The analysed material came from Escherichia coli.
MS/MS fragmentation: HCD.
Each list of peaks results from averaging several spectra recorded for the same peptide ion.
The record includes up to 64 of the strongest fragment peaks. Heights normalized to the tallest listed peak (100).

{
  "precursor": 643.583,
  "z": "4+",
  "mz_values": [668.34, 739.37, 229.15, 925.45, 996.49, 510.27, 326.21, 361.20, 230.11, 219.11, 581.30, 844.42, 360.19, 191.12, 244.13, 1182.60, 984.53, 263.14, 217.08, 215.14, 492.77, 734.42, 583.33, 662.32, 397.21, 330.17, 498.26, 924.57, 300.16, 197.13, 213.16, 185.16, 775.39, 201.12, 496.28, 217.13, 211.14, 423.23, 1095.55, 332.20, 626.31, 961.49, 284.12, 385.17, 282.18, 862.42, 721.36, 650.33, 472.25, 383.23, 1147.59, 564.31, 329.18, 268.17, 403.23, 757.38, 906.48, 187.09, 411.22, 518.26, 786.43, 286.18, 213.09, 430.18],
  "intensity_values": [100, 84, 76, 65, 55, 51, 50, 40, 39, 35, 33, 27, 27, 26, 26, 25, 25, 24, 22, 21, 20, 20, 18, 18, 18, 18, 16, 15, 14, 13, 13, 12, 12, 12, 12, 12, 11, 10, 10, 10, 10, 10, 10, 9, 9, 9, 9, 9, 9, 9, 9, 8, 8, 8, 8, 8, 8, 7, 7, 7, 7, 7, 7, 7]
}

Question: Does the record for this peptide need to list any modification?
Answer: Nope.

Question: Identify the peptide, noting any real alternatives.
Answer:
#1 FAIADSGLSVSELVSVAWASASTFR, probability 0.99

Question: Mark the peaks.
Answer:
185.16,LV-CO internal
191.12,a2
201.12,LS internal
213.16,LV internal
217.08,SE internal
219.11,b2
230.11,ASA internal
268.17,VSV-H2O internal
286.18,VSV internal
300.16,IAD internal
330.17,SEL internal
332.20,b3
403.23,b4
423.23,y3
510.27,y4
518.26,b5
581.30,y5
650.33,y6-H2O
662.32,b7
668.34,y6
721.36,y7-H2O
739.37,y7
757.38,b8-H2O
775.39,b8
844.42,b9-H2O
862.42,b9
925.45,y8
961.49,b10
996.49,y9
1095.55,y10
1182.60,y11

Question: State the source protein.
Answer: Catalase-peroxidase (katG, P13029), residues 455 to 479.

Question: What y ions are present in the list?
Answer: y3, y4, y5, y6, y7, y8, y9, y10 and y11.